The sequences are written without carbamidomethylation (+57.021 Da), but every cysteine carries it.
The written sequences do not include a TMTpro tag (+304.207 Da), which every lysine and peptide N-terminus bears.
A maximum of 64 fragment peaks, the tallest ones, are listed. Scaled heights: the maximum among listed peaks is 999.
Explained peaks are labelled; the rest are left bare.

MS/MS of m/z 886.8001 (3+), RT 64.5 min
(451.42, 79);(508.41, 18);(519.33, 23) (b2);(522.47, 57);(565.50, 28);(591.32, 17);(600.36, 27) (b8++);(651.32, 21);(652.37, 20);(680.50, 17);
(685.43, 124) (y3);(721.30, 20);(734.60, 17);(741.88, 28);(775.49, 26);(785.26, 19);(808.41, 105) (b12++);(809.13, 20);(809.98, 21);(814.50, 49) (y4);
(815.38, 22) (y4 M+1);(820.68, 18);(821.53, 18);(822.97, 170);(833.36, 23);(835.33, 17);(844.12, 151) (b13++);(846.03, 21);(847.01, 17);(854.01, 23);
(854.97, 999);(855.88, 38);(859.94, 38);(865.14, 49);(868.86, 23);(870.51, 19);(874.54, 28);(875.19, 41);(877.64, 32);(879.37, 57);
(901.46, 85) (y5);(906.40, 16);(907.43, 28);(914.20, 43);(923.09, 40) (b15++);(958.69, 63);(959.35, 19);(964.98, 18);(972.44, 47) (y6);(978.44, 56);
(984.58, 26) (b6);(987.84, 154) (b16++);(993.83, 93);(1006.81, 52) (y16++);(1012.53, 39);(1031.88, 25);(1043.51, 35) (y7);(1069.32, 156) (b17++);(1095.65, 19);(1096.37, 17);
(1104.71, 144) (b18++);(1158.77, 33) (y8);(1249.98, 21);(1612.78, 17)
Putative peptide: VDQSLHTNTSLDAASEYAK [99%]
Modified residues: only the fixed ones
Chemical formula: C102[13C]14H186N26[15N]4O40
Explained intensity: 34%
From protein: Neurolysin, mitochondrial (NLN, Q9BYT8)
Residues: 584-602
Organism: Homo sapiens
Observed mass: 2657.378 Da
Order not shown by the fragments: V1-D2, S4-H6, T7-N8, T9-L11

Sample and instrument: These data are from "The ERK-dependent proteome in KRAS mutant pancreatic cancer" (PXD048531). The sample derives from Homo sapiens. Experimental condition: material: cultured cells; health: pancreatic ductal adenocarcinoma (KRAS mutant); extract: total peptides (global proteome); multiplexed conditions: SCH772984 1 uM vs vehicle (DMSO), 1 h and 24 h; fraction: 16. Digestion enzyme: trypsin. The fragmentation method was CID, and the measurements were made on Orbitrap Fusion Lumos. Low-resolution MS/MS; allow 0.5 m/z on fragment masses.